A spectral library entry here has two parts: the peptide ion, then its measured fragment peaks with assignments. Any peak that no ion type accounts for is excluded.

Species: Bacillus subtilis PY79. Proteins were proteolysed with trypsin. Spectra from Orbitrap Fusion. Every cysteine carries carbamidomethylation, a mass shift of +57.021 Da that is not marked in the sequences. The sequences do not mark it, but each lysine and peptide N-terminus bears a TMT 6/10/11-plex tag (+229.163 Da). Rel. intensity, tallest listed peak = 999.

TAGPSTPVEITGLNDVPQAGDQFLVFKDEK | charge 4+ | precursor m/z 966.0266
120.081 71 F immonium
169.134 100 PV-CO internal
197.129 126 PV internal
226.119 172 PQ internal
230.078 78 ND internal
230.171 673 intact tag
297.156 54 PQA internal
326.172 270 PVE internal
331.219 54 b1
376.277 261 y1
402.256 56 b2
459.278 142 b3
469.206 86 PQAGD internal
505.320 188 y2
620.349 93 y3
625.352 49 b5-H2O
643.363 171 b5
716.416 175 a6
726.400 321 b6-H2O
744.411 750 b6
823.451 137 b7-H2O
912.537 72 a8
940.532 321 b8
977.607 97 y4
1031.576 53 y14-H2O++
1069.574 606 b9
1124.672 280 y5
1182.659 84 b10
1223.739 204 y6
1336.829 137 y7
1483.886 74 y8
1594.925 88 y9-NH3
1611.954 195 y9
1784.001 117 y11
1855.036 304 y12
1966.078 83 y13-NH3
1983.100 49 y13
2080.150 999 y14
Confidence in the match: firm

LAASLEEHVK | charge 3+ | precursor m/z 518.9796
102.055 122 E immonium
110.072 649 H immonium
209.140 81 HV-CO internal
230.171 398 intact tag
237.135 52 HV internal
249.099 92 EH-H2O internal
267.110 82 EH internal
315.260 90 a1
343.255 145 b1
376.277 999 y1
386.298 33 a2
414.293 228 b2
457.335 47 a3
475.346 964 y2
485.330 321 b3
544.367 50 a4
554.352 208 b4-H2O
572.363 738 b4
612.405 606 y3
657.452 110 a5
667.436 131 b5-H2O
685.447 397 b5
723.438 136 y4-H2O
741.448 153 y4
786.495 106 a6
814.490 646 b6
852.481 63 y5-H2O
870.491 107 y5
915.536 141 a7
925.521 41 b7-H2O
943.532 652 b7
983.571 37 y6
1052.596 66 y7-H2O
1062.581 33 b8-H2O
1070.603 47 y7
1080.591 173 b8
1212.677 46 y9
Confidence in the match: firm

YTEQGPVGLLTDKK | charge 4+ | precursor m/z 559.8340
101.071 23 Q immonium
102.055 16 E immonium
155.081 44 GP internal
169.134 115 PV-CO internal
197.129 21 PV internal
230.171 145 intact tag
254.150 38 GPV internal
365.239 25 a1
376.277 65 y1
393.234 80 b1
476.271 54 b2-H2O
494.282 119 b2
595.330 69 a3
605.313 44 b3-H2O
623.325 268 b3
723.389 74 a4
733.373 38 b4-H2O
733.534 306 y2
751.383 218 b4
780.410 28 a5
790.394 75 b5-H2O
791.382 78 b5-NH3
808.405 573 b5
848.564 96 y3
887.446 28 b6-H2O
905.465 20 b6
949.608 476 y4
976.531 22 a7
1004.526 20 b7
1044.522 17 b8-NH3
1044.684 21 y5-H2O
1061.547 69 b8
1062.696 472 y5
1175.778 169 y6
1214.788 43 y7-H2O
1232.797 999 y7
1313.852 16 y8-H2O
1331.868 263 y8
1428.922 113 y9
1485.942 83 y10
Confidence in the match: firm

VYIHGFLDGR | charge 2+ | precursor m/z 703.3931
110.071 478 H immonium
120.081 135 F immonium
136.076 124 Y immonium
158.093 75 y1-NH3
175.119 160 y1
215.114 74 y2-NH3
230.170 999 intact tag
232.141 786 y2
301.244 191 a1
329.239 245 b1
330.142 69 y3-NH3
342.157 50 HGF internal
347.168 147 y3
492.303 366 b2
577.391 92 a3
605.388 304 b3
664.341 66 y6
714.450 67 a4
742.448 80 b4
799.465 303 b5
801.401 81 y7
918.545 61 a6
946.536 78 b6
1077.542 57 y9
1174.652 118 b8
Confidence in the match: firm

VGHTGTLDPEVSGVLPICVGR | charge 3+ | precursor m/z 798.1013
110.072 48 H immonium
175.119 45 y1
183.150 44 LP-CO internal
199.108 73 PE-CO internal
211.145 36 LP internal
227.103 154 PE internal
230.171 173 intact tag
244.130 32 VSG internal
301.245 40 a1
326.172 52 LDP internal
329.240 56 b1
342.131 30 DPE internal
371.176 98 PIC internal
386.261 88 b2
491.241 56 y4
495.326 132 a3
523.321 223 b3
604.327 35 y5
606.360 48 b4-H2O
624.368 122 b4
663.379 82 b5-H2O
681.389 146 b5
684.352 59 y6-NH3
701.379 404 y6
754.442 101 a6
764.428 314 b6-H2O
782.439 204 b6
814.462 165 y7
867.527 67 a7
877.514 57 b7-H2O
895.523 93 b7
913.534 64 y8
970.553 179 y9
992.537 200 b8-H2O
1010.549 999 b8
1057.584 365 y10
1156.653 145 y11
1208.647 47 a10
1236.641 162 b10
1285.695 33 y12
1382.748 129 y13
Confidence in the match: firm